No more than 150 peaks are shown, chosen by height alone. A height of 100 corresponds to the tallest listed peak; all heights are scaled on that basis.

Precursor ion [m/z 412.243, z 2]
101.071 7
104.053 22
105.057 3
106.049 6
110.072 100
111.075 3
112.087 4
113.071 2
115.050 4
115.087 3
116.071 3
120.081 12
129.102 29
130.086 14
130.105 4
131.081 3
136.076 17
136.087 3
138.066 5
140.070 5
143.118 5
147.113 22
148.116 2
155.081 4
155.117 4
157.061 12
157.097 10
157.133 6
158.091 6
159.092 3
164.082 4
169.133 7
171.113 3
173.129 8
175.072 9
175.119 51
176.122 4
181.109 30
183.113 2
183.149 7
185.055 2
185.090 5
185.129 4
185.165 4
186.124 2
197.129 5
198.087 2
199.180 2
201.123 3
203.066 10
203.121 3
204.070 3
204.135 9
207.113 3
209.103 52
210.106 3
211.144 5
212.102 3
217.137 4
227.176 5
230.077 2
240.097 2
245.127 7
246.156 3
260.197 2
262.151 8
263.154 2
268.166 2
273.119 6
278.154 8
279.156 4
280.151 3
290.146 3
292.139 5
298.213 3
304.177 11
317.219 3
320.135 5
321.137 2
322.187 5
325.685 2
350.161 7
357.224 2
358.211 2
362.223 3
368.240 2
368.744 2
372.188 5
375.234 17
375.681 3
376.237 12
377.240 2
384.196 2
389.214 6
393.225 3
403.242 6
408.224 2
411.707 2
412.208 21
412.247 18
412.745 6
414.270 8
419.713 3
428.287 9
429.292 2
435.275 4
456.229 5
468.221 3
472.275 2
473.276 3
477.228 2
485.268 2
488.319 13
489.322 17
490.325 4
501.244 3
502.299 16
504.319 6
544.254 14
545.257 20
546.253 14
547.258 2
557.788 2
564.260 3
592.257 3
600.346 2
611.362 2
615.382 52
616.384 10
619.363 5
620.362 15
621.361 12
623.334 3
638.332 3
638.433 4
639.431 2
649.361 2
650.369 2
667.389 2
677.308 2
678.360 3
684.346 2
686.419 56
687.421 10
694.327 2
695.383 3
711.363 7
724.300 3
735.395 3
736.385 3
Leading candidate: HALLVDR (prob. 99%)
Modifications: none
Formula: C36H62N12O10
Theoretical neutral mass: 822.4712 Da
Matched intensity: 40%
Source protein: Sarcalumenin (Srl, Q7TQ48)
Residues: 342-348
Taxon: Mus musculus
Peptide ends: one end was not made by the enzyme
Fragment matches: [(110.07, "immonium H"), (686.42, "y6+"), (615.38, "y5+"), (209.10, "b2+"), (175.12, "y1+"), (181.11, "a2+"), (502.30, "y4+"), (304.18, "b3-H2O+"), (616.38, "y5+ iso1"), (687.42, "y6+ iso1"), (403.24, "precursor-H2O++"), (157.13, "AL-CO internal"), (389.21, "y3+"), (158.09, "y1-NH3+"), (273.12, "y2-NH3+"), (322.19, "b3+"), (227.18, "LL internal"), (372.19, "y3-NH3+"), (185.13, "AL internal"), (176.12, "y1+ iso1"), (435.28, "b4+"), (112.09, "immonium R-NH3"), (298.21, "ALL internal"), (210.11, "b2+ iso1"), (111.08, "immonium H iso1"), (290.15, "y2+"), (485.27, "y4-NH3+"), (199.18, "LL-CO internal"), (649.36, "b6+")]

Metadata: The sample was sourced from Mus musculus. Sample details: genotype: wild type; material: skeletal muscle; extract: integral membrane fraction (carbonate-extracted); time: adult. Enzyme used for proteolysis: trypsin.